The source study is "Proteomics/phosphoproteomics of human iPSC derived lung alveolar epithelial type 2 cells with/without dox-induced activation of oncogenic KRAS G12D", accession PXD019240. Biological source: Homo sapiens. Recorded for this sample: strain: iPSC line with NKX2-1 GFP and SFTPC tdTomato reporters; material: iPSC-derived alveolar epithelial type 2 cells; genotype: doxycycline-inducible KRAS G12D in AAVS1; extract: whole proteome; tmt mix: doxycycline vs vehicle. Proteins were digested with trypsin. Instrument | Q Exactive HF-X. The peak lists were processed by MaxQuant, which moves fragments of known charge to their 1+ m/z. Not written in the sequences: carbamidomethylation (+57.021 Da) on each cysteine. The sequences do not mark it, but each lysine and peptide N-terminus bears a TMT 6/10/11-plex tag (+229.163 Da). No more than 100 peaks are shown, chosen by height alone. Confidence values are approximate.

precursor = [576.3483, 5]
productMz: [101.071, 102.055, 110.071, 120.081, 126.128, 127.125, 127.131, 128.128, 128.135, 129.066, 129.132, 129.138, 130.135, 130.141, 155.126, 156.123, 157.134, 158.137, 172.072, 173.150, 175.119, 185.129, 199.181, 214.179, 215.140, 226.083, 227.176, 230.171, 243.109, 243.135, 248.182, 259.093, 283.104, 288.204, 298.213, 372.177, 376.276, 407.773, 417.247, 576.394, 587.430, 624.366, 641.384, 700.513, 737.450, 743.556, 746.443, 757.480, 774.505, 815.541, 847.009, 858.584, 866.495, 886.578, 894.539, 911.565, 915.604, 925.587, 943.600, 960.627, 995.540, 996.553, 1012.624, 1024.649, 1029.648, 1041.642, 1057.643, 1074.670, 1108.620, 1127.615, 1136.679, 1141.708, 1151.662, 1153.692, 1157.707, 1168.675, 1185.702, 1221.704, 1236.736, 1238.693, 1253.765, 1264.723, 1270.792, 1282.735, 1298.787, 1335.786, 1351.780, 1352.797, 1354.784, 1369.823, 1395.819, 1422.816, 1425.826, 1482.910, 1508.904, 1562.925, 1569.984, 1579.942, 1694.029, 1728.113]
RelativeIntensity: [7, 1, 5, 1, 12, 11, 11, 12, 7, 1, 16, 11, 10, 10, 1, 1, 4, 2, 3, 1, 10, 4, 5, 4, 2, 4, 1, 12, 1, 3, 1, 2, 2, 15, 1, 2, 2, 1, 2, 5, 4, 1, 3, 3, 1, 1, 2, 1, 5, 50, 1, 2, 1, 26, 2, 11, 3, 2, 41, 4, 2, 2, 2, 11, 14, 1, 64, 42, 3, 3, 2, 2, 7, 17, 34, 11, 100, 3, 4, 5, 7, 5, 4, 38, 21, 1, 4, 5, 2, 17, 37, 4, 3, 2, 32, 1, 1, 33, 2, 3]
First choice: KLDAGNQLALIEELHKEIR 99%
PTMs: only the fixed ones
Explained intensity: 85%
Protein match: Stalled ribosome sensor GCN1 (GCN1, Q92616)
Species: Homo sapiens
Precursor neutral mass: 2876.705 Da
Assignments:
- y1, 175.119
- y2, 288.204
- y3, 417.247
- y4, 774.505
- y5, 911.565
- y6, 1024.649
- y7, 1153.692
- y8, 1282.735
- y9, 1395.819
- y10, 1508.904
- y11, 1579.942
- y12²⁺, 847.009
- b1, 587.430
- b2, 700.513
- b3, 815.541
- b4, 886.578
- b5, 943.600
- b6, 1057.643
- b7, 1185.702
- b8, 1298.787
- b9, 1369.823
- b10, 1482.910
- y4-NH3, 757.480
- y5-NH3, 894.539
- y8-H2O, 1264.723
- y10-NH3²⁺, 746.443
- y11-NH3, 1562.925
- b5-H2O, 925.587
- b7-NH3, 1168.675
- b8-NH3²⁺, 641.384
- b9-NH3, 1352.797
- a4, 858.584
- a5, 915.604
- a6, 1029.648
- a7, 1157.707
- a8, 1270.792
- AG internal, 129.066
- LA-CO internal, 157.134
- GN internal, 172.072
- LA internal, 185.129
- LI-CO internal, 199.181
- IE-CO internal, 215.140
- LI internal, 227.176
- NQ internal, 243.109
- IE internal, 243.135
- EE internal, 259.093
- LAL internal, 298.213
- IEE internal, 372.177
- HKE internal, 624.366
- ELHK internal, 737.450
- imm(Q), 101.071
- imm(E), 102.055
- imm(H), 110.071
- tag ion, 230.171
- tag reporter, 126.128
- tag reporter, 127.125
- tag reporter, 127.131
- tag reporter, 128.128
- tag reporter, 128.135
- tag reporter, 129.132
- tag reporter, 129.138
- tag reporter, 130.135
- tag reporter, 130.141